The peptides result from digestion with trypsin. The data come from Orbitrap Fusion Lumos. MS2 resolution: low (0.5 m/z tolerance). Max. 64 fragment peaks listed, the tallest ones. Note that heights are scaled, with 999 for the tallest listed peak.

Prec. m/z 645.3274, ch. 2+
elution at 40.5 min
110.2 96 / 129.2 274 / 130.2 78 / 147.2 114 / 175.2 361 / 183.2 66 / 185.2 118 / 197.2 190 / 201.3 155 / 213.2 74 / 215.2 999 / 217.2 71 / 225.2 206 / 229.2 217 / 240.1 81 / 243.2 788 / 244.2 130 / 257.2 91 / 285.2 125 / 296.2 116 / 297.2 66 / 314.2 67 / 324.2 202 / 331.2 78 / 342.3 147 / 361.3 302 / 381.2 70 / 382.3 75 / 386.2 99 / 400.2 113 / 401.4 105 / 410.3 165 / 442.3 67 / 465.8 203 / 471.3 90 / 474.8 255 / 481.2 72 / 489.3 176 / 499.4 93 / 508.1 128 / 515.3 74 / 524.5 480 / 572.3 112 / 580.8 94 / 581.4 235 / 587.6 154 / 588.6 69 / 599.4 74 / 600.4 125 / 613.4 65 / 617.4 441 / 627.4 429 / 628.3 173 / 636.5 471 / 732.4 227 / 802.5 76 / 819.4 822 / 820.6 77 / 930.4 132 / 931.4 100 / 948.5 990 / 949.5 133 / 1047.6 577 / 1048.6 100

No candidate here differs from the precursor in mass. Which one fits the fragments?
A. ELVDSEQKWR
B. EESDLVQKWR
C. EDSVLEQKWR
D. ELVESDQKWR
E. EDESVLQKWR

Best fit: D
The b and y ions that match come to 11 for A, 5 for B, 5 for C, 15 for D and 5 for E.

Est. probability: 0.99
Peak assignments:
- 175.2: y1
- 215.2: a2
- 225.2: b2-H2O
- 243.2: b2
- 314.2: a3
- 324.2: b3-H2O
- 342.3: b3
- 361.3: y2
- 410.3: y6 2+
- 471.3: b4
- 474.8: y7 2+
- 489.3: y3
- 515.3: y8-H2O 2+
- 524.5: y8 2+
- 580.8: y9 2+
- 599.4: y4-H2O
- 600.4: y4-NH3
- 617.4: y4
- 636.5: prec-H2O 2+
- 732.4: y5
- 802.5: y6-NH3
- 819.4: y6
- 820.6: y6 iso1
- 930.4: y7-H2O
- 948.5: y7
- 949.5: y7 iso1
- 1047.6: y8
- 1048.6: y8 iso1